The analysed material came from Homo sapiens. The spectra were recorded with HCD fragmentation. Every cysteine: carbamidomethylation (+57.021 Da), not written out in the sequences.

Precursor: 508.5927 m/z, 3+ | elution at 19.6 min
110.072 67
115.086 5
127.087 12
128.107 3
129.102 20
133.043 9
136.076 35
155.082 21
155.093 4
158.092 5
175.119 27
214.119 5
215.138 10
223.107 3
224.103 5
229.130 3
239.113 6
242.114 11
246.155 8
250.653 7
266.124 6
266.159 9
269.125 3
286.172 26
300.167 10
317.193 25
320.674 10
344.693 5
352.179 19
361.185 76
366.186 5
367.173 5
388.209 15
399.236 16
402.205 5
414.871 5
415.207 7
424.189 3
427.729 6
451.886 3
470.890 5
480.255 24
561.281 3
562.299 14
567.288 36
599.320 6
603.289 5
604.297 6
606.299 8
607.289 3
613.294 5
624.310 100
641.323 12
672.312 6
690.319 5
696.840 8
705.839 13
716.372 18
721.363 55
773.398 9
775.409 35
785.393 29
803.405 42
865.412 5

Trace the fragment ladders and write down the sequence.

Precursor neutral mass is 1522.756 Da (m/z 508.5927, charge state 3+).

Reading from the C-terminal end, the y series starts at water plus a proton (19.018):
y1 175.119: +156.101 = R
y2 246.155: +71.036 = A
y3 317.193: +71.038 = A
y4 480.255: +163.062 = Y
y5 567.288: +87.033 = S
y6 624.310: +57.022 = G
y7 721.363: +97.053 = P
y9 865.412: +144.049 = a gap consistent with G + S
Final y -> MH+: 658.35 = a gap that this step does not resolve

In the b series, reading runs from the N-terminus and begins at a proton (1.007):
b(n) 399.236: +398.229 = a gap that this step does not resolve
b(n) 562.299: +163.063 = Y
b(n) 716.372: +154.073 = a gap consistent with G + P
b(n) 803.405: +87.033 = S

Joining the ladders at b 562.299 and y 865.412: 97.06 = P
Joining the ladders at b 716.372 and y 865.412: 57.01 = G

Partial sequence: [398.229]YPGSPGSYAAR.

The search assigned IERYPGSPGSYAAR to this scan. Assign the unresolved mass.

398.229: IER, 398.228 by calculation
The peptide's calculated mass is 1522.753 Da.

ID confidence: 99%
What each peak is: y(1)+ 175.119 | y(2)+ 246.155 | y(3)+ 317.193 | y(4)+ 480.255 | y(5)+ 567.288 | y(6)+ 624.310 | y(7)+ 721.363 | y(7)++ 361.185 | y(9)+ 865.412 | y(12)++ 641.323 | y(13)++ 705.839 | b(3)+ 399.236 | b(4)+ 562.299 | b(6)+ 716.372 | b(7)+ 803.405 | b(7)++ 402.205 | b(11)++ 604.297 | y(1)-NH3+ 158.092 | y(2)-NH3+ 229.130 | y(3)-NH3+ 300.167 | y(6)-H2O+ 606.299 | y(6)-NH3+ 607.289 | y(7)-H2O++ 352.179 | y(13)-H2O++ 696.840 | b(7)-H2O+ 785.393 | a(2)+ 215.138 | a(7)+ 775.409 | internal PG-CO 127.087 | internal PG 155.082 | internal PGS-H2O 224.103 | internal PGS 242.114 | Imm-Y 136.076